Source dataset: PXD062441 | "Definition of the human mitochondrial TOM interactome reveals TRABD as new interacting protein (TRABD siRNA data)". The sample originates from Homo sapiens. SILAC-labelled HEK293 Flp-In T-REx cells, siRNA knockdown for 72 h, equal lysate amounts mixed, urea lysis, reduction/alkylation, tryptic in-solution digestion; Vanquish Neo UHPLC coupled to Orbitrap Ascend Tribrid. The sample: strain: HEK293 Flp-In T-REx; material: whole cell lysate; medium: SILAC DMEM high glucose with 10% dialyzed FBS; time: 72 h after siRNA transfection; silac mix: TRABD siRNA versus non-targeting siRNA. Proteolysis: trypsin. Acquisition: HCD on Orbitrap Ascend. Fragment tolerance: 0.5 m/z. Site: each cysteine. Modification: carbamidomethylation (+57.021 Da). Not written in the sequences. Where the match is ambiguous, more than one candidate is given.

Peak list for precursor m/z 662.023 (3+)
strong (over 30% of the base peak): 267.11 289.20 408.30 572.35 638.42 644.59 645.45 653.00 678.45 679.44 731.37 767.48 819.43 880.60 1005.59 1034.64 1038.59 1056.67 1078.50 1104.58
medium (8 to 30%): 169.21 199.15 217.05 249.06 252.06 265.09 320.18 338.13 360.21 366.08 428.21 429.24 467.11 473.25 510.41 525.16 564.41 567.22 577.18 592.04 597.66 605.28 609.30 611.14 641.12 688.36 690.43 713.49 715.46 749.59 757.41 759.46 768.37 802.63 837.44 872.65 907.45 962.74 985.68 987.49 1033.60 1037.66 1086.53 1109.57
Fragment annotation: y6 638.42, y7 767.48, y8 880.60, y13(2+) 688.36, b4 473.25, b5 609.30, b7 837.44, b9 1005.59, b10 1104.58, y10-NH3 1033.60, b6-H2O 690.43, b7-H2O 819.43, a2 217.05, y7 iso1 768.37
Ranking:
1) EDLDK(+8)VEPAVIEAQNAVK(+8) (90%)
Modifications: a heavy SILAC label on K5 and a heavy SILAC label on K18
Monoisotopic mass: 1983.0495 Da
Share of listed intensity explained: 24%
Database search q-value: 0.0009
Protein match: Cytoplasmic dynein 1 heavy chain 1 (DYNC1H1, Q14204)
Organism: Homo sapiens
Neutral mass: 1983.047 Da
Order taken from the database: E1-D4, V6-E7, P8-A9, A13-K18